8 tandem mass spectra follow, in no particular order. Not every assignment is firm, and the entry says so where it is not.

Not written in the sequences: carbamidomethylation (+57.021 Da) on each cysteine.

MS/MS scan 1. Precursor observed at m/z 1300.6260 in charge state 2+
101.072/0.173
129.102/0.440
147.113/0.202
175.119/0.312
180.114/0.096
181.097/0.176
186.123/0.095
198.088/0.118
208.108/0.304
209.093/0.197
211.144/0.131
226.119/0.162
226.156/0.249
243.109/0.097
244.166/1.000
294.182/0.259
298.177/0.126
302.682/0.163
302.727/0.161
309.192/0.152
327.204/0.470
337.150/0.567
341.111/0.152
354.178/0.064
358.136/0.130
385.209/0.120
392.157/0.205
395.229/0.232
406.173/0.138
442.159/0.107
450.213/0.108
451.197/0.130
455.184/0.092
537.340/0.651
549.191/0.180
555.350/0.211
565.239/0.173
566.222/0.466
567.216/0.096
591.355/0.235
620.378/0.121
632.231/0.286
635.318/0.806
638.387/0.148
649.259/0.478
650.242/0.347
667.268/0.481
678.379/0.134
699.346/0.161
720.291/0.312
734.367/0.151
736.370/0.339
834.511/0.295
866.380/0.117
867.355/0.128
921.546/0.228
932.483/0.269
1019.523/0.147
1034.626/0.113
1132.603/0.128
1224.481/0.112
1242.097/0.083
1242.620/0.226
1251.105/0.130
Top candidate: QPQNDTAEAGDDLIISPVTPLT[+79.9663]PK
P(correct): 0.90
Backbone bonds with an ion: 9 of 23; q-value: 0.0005; Source protein: Uncharacterized protein (NCU07192, Q1K5V2)
Ions assigned: y1 (147.113) | y2 (244.166) | y5 (635.318) | y6 (736.370) | y8 (932.483) | y9 (1019.523) | y10 (1132.603) | b2 (226.119) | b3 (354.178) | y1-18 (129.102) | y2-18 (226.156) | y3-98 (327.204) | y5-98 (537.340) | y6-98 (638.387) | y8-98 (834.511) | y9-98 (921.546) | y10-98 (1034.626) | b2-18 (208.108) | b2-17 (209.093) | b3-17 (337.150) | b4-18 (450.213) | b4-17 (451.197) | b5-18 (565.239) | b5-17 (566.222) | b6-17 (667.268) | b8-17 (867.355) | b12-18 (1224.481) | a1 (101.072) | internal PL (211.144) | internal QN (243.109) | internal ISP (298.177) | internal QND (358.136) | internal SPVT (385.209) | internal PLT[+79.9663] (392.157) | internal PVTP (395.229)

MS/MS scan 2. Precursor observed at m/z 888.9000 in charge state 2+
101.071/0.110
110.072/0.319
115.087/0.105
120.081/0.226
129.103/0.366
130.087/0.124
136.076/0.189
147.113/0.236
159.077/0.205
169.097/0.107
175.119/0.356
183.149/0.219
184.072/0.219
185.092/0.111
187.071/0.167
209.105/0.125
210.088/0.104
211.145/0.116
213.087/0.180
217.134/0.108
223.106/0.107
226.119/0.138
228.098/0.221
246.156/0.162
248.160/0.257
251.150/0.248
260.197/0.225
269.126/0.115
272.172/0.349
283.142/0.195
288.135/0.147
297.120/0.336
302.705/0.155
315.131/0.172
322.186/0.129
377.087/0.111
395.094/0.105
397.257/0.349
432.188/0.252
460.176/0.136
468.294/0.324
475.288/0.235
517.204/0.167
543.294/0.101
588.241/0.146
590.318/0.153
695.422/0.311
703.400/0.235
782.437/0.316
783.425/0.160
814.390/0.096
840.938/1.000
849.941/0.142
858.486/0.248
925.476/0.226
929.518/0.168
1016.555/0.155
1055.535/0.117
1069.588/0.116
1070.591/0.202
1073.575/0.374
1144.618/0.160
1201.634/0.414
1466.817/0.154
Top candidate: SGT[+79.9663]SYGAGSAYGGIAHLK
P(correct): 0.45
Alternative assignments: SGTS[+79.9663]YGAGSAYGGIAHLK, 0.35; S[+79.9663]GTSYGAGSAYGGIAHLK, 0.15
Source protein: MHD domain-containing protein (NCU04427, Q7RZ47)
Ions assigned (first sequence): y1 (147.113) | y2 (260.197) | y3 (397.257) | y4 (468.294) | y7 (695.422) | y8 (858.486) | y9 (929.518) | y10 (1016.555) | y11 (1073.575) | y12 (1144.618) | y13 (1201.634) | y1-18 (129.103) | y1-17 (130.087) | b3-98 (228.098) | b4-98 (315.131) | b4-18 (395.094) | internal IAH (322.186) | H immonium (110.072) | Y immonium (136.076)

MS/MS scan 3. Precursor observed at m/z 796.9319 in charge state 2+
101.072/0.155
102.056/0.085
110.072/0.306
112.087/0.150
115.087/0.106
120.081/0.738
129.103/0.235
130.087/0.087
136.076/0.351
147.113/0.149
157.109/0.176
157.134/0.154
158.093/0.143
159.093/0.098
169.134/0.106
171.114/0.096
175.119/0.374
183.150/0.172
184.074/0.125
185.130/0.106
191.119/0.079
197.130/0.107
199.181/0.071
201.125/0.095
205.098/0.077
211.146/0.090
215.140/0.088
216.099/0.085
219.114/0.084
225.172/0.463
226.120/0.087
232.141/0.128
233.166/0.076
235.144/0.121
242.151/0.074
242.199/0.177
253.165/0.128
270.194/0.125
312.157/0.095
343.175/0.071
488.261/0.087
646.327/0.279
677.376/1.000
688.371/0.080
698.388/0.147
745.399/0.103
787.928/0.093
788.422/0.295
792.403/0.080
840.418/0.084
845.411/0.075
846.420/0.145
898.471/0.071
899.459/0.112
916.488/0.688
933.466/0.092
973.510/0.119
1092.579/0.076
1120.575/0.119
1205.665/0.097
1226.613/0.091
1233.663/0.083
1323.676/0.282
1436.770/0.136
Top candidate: RLPSSFIDGFLQGR
P(correct): 0.99
Backbone bonds with an ion: 11 of 13; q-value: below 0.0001; Source protein: NADH-ubiquinone oxidoreductase 14.8 kDa subunit (nuo14.8, P42114)
Ions assigned: y1 (175.119) | y2 (232.141) | y6 (677.376) | y7 (792.403) | y11 (1226.613) | y12 (1323.676) | y13 (1436.770) | b2 (270.194) | b6 (688.371) | b8 (916.488) | b9 (973.510) | b10 (1120.575) | b11 (1233.663) | y1-18 (157.109) | y1-17 (158.093) | y3-17 (343.175) | b2-17 (253.165) | b8-18 (898.471) | b8-17 (899.459) | a2 (242.199) | a10 (1092.579) | a11 (1205.665) | p-18(2+) (787.928) | p-17(2+) (788.422) | internal LP-28 (183.150) | internal GF (205.098) | internal LP (211.146) | internal LQ (242.151) | Q immonium (101.072) | R-17 immonium (112.087) | F immonium (120.081)

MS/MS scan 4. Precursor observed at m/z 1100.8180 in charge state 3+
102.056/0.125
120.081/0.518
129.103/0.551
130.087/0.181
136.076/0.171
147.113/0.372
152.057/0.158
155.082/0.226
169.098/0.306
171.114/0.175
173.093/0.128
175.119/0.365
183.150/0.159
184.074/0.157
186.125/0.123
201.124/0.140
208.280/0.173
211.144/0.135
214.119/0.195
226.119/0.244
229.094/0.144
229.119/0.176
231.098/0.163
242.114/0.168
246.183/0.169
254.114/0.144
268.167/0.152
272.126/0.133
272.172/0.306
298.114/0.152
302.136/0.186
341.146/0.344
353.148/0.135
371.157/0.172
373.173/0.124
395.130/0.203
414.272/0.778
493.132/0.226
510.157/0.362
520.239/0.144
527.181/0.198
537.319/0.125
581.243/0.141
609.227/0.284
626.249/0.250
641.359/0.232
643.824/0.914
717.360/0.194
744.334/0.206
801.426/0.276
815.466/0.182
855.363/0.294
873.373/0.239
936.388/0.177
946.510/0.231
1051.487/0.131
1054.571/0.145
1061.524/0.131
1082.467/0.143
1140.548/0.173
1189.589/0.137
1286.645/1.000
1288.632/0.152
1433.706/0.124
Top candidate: GGS[+79.9663]NNDVNNVEVESATEAFPGADMGSKEPAVK
P(correct): 0.70
Alternative assignments: GGSNNDVNNVEVESAT[+79.9663]EAFPGADMGSKEPAVK, 0.10; GGSNNDVNNVEVES[+79.9663]ATEAFPGADMGSKEPAVK, 0.10
Source protein: VASt domain-containing protein (NCU06999, V5IMX1)
Ions assigned (first sequence): y1 (147.113) | y2 (246.183) | y4 (414.272) | y8 (815.466) | y9 (946.510) | y10 (1061.524) | y12 (1189.589) | y13 (1286.645) | y13(2+) (643.824) | y14 (1433.706) | y14(2+) (717.360) | y1-18 (129.103) | y1-17 (130.087) | b3-98 (184.074) | b4-98 (298.114) | b6-98 (527.181) | b7-98 (626.249) | b11-98 (1082.467) | internal PGA (226.119) | internal PAV (268.167) | internal ATE (302.136) | internal PGAD (341.146) | internal ATEA (373.173) | E immonium (102.056) | F immonium (120.081)

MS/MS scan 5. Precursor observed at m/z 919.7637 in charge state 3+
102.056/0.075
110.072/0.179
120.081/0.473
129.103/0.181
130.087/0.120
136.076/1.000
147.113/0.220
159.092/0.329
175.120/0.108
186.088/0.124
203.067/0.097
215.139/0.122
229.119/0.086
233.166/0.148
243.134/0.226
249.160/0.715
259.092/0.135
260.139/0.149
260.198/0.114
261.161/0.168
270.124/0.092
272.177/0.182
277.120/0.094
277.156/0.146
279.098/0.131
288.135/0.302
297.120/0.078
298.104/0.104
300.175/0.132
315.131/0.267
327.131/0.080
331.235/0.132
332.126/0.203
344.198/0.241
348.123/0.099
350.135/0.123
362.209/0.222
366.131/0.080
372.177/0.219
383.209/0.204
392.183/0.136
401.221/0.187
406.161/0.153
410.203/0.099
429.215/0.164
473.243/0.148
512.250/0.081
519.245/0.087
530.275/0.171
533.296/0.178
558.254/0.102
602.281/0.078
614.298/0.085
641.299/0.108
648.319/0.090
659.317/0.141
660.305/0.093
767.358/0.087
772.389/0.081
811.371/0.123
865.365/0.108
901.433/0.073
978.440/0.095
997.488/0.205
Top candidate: LYDSFVEALDAHDNGISVYDSDALK
P(correct): 0.90
Backbone bonds with an ion: 9 of 24; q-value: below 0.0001; Source protein: MYG1 protein (NCU03859, Q7RW75)
Ions assigned: y1 (147.113) | y2 (260.198) | y3 (331.235) | y5 (533.296) | y6 (648.319) | y9 (997.488) | y14(2+) (767.358) | b2 (277.156) | b3 (392.183) | y1-18 (129.103) | y1-17 (130.087) | a2 (249.160) | internal DSF-18 (332.126) | internal YDS-18 (348.123) | internal DSF (350.135) | internal YDS (366.131) | E immonium (102.056) | H immonium (110.072) | F immonium (120.081) | Y immonium (136.076)

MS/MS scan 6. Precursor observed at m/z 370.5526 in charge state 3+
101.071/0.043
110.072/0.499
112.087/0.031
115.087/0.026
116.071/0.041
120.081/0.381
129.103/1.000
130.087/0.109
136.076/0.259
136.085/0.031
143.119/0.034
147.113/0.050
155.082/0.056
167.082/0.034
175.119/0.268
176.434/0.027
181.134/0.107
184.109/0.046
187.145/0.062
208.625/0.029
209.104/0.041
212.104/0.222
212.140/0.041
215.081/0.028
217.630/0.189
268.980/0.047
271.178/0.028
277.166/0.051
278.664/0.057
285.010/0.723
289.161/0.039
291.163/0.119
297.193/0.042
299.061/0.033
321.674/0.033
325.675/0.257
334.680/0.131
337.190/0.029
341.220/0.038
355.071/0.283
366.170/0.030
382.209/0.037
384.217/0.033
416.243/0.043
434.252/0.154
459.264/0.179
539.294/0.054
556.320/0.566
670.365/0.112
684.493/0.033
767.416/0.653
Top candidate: ITKPNPGLNR
P(correct): 0.99
Backbone bonds with an ion: 6 of 9; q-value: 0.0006; Source protein: Uncharacterized protein (NCU01001, Q1K8E4)
Ions assigned: y1 (175.119) | y2 (289.161) | y4 (459.264) | y5 (556.320) | y5(2+) (278.664) | y6 (670.365) | y7 (767.416) | y5-17 (539.294) | a2 (187.145) | internal NPGL (382.209) | R-17 immonium (112.087)

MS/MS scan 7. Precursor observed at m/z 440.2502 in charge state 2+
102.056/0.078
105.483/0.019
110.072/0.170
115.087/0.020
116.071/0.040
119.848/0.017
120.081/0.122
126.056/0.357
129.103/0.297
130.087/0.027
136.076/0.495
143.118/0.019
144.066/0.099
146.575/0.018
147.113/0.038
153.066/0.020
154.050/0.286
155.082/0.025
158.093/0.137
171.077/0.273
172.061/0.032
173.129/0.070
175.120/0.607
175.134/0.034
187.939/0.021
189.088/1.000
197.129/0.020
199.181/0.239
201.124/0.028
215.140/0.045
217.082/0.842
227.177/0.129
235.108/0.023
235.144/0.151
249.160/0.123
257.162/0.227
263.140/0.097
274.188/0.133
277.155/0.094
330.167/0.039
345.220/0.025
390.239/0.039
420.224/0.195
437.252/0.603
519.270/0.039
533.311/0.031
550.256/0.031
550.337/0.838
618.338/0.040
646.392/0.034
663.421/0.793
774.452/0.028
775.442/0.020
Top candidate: SEIIYVR
P(correct): 0.99
Backbone bonds with an ion: 5 of 6; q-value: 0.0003; Source protein: RNP domain-containing protein (NCU02404, V5ILJ4)
Ions assigned: y1 (175.120) | y2 (274.188) | y3 (437.252) | y4 (550.337) | y5 (663.421) | b2 (217.082) | b3 (330.167) | y1-17 (158.093) | y2-17 (257.162) | y3-17 (420.224) | y4-17 (533.311) | y5-17 (646.392) | y6-18 (774.452) | y6-17 (775.442) | a2 (189.088) | internal II-28 (199.181) | internal II (227.177) | internal YV-28 (235.144) | internal IY-28 (249.160) | internal YV (263.140) | internal IY (277.155) | internal IIY (390.239) | E immonium (102.056) | Y immonium (136.076)

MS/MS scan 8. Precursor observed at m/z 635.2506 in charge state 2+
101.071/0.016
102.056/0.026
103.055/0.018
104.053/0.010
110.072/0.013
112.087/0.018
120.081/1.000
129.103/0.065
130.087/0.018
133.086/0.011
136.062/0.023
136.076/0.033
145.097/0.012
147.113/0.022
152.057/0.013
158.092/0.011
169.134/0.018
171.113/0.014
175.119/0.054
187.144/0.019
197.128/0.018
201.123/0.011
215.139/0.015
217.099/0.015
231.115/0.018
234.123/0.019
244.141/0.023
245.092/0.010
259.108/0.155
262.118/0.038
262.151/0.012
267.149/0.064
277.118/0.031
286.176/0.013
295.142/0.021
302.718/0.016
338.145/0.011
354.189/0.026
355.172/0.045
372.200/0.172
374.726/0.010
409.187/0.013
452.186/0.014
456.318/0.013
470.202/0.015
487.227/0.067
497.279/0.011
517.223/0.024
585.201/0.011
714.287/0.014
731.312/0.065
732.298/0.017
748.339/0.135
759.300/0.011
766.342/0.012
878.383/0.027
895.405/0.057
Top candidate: [+42.0106]-SFFNFDQS[+79.9663]R
P(correct): 0.99
Backbone bonds with an ion: 3 of 8; Source protein: Topisomerase II associated protein (NCU06540, Q7S9I6)
Ions assigned: y1 (175.119) | y4 (585.201) | b2 (277.118) | y1-17 (158.092) | y2-98 (244.141) | y3-98 (372.200) | y4-98 (487.227) | y6-98 (748.339) | y7-98 (895.405) | b2-18 (259.108) | a1 (102.056) | internal FN-28 (234.123) | internal FN (262.118) | internal FF-28 (267.149) | internal FF (295.142) | internal FFN (409.187) | Q immonium (101.071) | R-17 immonium (112.087) | F immonium (120.081)

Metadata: Taxon: Neurospora crassa. Digestion: trypsin. The spectra were recorded on Q Exactive.